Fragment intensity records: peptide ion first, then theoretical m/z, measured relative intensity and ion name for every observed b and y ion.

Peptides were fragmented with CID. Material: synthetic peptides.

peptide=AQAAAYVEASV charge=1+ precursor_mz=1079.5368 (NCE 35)
413.214	2	b5
504.266	2	y5
576.278	16	b6
667.330	6	y6
675.346	30	b7
738.367	5	y7
804.389	58	b8
809.404	1	y8
875.426	100	b9
962.458	87	b10
1008.500	5	y10

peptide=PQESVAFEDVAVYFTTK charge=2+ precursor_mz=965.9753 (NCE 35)
349.208	6	y3
355.161	35	b3
442.193	8	b4
496.277	18	y4
541.262	9	b5
612.299	13	b6
659.340	44	y5
660.330	18	y11++
695.848	2	y12++
758.408	21	y6
759.367	14	b7
788.898	2	y14++
829.445	30	y7
853.420	3	y15++
888.410	9	b8
917.449	4	y16++
928.514	21	y8
1003.437	14	b9
1043.541	31	y9
1102.505	8	b10
1172.583	47	y10
1173.542	44	b11
1272.611	16	b12
1319.652	72	y11
1390.689	100	y12
1435.674	7	b13
1489.757	18	y13
1576.789	16	y14
1582.742	3	b14
1683.790	2	b15
1705.832	17	y15
1784.838	1	b16

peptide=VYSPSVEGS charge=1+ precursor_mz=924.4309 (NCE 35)
350.171	1	b3
534.256	2	b5
575.267	74	y6
633.324	24	b6
662.299	41	y7
762.367	24	b7
819.388	100	b8
825.362	3	y8

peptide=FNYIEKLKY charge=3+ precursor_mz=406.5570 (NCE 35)
182.081	36	y1
262.119	20	b2
276.181	5	y4++
310.176	3	y2
340.703	5	y5++
397.245	24	y6++
398.205	7	b6++
423.260	6	y3
425.182	4	b3
478.776	97	y7++
518.795	18	b8++
535.798	100	y8++
538.266	2	b4
551.355	5	y4
680.398	8	y5
793.482	5	y6

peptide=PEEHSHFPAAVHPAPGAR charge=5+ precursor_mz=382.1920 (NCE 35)
175.119	2	y1
200.619	20	y4++
227.103	3	b2
246.156	3	y2
247.106	2	b4++
284.664	39	y6++
288.793	8	b7+++
292.500	2	y9+++
303.178	16	y3
321.144	8	b8+++
344.823	44	b9+++
348.530	48	y11+++
353.193	8	y7++
359.151	25	b6++
368.502	5	b10+++
397.552	8	y12+++
400.230	91	y4
401.524	17	b11+++
402.727	5	y8++
432.685	56	b7++
438.246	34	y9++
447.211	100	b12+++
471.267	5	y5
472.249	5	y14+++
473.764	14	y10++
479.562	17	b13+++
481.212	5	b8++
503.241	61	b14+++
516.730	14	b9++
522.291	30	y11++
552.249	11	b10++
554.599	2	b16+++
568.320	11	y6
601.783	31	b11++
670.313	6	b12++

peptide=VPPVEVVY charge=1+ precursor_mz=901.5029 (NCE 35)
294.181	3	b3
393.250	1	b4
522.292	16	b5
621.361	48	b6
705.382	4	y6
720.429	100	b7
802.435	9	y7

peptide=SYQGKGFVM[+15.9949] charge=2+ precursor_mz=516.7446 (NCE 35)
166.053	17	y1
251.103	37	b2
265.122	12	y2
379.161	15	b3
391.697	90	y7++
412.190	2	y3
434.222	2	b8++
436.183	4	b4
469.212	12	y4
473.229	10	y8++
564.278	8	b5
597.307	5	y5
621.299	2	b6
654.328	100	y6
768.367	16	b7
782.387	79	y7
867.436	40	b8

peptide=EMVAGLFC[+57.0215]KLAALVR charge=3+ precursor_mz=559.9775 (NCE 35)
175.119	2	y1
229.658	2	y4++
261.090	4	b2
265.176	5	y5++
274.187	16	y2
321.719	1	y6++
360.159	3	b3
385.766	8	y7++
387.271	36	y3
431.196	3	b4
458.309	100	y4
465.781	11	y8++
518.751	1	b9++
529.346	75	y5
539.315	56	y9++
575.293	5	b10++
595.858	13	y10++
610.812	9	b11++
624.368	40	y11++
642.430	6	y6
646.331	6	b12++
659.887	68	y12++
702.873	2	b13++
709.421	41	y13++